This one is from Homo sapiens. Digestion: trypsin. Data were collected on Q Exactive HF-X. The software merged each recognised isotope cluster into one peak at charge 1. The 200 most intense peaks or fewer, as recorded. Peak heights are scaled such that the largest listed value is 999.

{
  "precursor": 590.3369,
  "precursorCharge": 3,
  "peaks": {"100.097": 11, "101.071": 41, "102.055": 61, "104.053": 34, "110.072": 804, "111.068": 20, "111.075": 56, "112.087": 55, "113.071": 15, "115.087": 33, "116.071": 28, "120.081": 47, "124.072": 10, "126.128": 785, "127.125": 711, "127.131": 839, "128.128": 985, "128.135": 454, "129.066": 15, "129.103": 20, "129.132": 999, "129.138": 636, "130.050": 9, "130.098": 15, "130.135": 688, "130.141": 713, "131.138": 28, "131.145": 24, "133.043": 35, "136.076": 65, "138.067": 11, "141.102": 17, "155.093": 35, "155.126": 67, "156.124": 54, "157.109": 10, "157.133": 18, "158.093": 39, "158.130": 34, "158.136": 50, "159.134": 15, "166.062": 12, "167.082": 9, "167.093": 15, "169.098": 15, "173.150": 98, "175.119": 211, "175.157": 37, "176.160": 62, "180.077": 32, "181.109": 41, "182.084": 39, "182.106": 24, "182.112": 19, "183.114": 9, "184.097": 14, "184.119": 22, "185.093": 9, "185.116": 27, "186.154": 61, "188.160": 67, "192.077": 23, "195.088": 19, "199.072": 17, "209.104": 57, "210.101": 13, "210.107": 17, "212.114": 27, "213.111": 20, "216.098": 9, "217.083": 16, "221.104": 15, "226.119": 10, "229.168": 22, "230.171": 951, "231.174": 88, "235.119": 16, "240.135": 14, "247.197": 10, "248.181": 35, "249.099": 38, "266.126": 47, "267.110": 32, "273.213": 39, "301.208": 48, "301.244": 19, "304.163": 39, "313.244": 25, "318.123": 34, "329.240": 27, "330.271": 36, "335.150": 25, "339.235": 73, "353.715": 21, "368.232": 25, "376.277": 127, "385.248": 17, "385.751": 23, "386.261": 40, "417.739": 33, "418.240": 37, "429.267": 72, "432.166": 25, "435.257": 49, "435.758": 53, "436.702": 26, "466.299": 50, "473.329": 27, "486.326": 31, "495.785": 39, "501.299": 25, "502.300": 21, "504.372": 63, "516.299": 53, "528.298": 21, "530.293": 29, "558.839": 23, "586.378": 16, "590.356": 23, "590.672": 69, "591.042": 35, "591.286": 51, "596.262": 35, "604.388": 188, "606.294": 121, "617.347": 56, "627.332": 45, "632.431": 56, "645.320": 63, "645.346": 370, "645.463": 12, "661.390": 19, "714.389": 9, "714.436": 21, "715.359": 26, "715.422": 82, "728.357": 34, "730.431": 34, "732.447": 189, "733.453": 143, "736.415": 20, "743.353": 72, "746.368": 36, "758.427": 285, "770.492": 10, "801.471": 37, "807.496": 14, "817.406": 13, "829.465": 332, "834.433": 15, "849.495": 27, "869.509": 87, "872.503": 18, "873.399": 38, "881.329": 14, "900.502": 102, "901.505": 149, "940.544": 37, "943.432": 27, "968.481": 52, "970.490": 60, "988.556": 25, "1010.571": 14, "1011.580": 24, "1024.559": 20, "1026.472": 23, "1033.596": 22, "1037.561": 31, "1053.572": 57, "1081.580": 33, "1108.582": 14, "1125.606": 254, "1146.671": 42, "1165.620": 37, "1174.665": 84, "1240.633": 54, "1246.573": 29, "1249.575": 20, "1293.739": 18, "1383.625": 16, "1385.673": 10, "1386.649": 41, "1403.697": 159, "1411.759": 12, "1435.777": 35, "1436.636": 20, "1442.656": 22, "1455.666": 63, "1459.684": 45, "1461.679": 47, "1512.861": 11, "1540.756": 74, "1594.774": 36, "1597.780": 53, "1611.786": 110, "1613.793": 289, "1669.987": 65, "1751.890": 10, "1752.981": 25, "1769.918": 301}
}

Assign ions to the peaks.
Imm-Q at 101.071; Imm-E at 102.055; Imm-H at 110.072; Imm-H 13C at 111.075; reporter ion at 126.128; reporter ion at 127.125; reporter ion at 127.131; reporter ion at 128.128; reporter ion at 128.135; reporter ion at 129.132; reporter ion at 129.138; reporter ion at 130.135; reporter ion at 130.141; reporter ion at 131.138; reporter ion at 131.145; tag ion at 230.171; tag ion 13C at 231.174; a1 at 273.213; b1 at 301.208; y1 at 376.277; b2 at 429.267; y4(2+) at 435.257; y4(2+) 13C at 435.758; b3 at 516.299; y2-18 at 586.378; y2 at 604.388; a4 at 617.347; b4-18 at 627.332; b4 at 645.346; y3-18 at 714.436; y3-17 at 715.422; a5 at 730.431; y3 at 732.447; y3 13C at 733.453; b5 at 758.427; a6 at 801.471; b6 at 829.465; y4 at 869.509; a7 at 872.503; b7 at 900.502; y5 at 940.544; y6 at 1011.580; b8 at 1037.561; b9 at 1165.620

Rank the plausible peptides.
(tmt)-AQSELAAHQK(succ)K(tmt), 90%

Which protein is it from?
Proteasome subunit alpha type-1 (PSMA1, P25786), residues 52 to 62.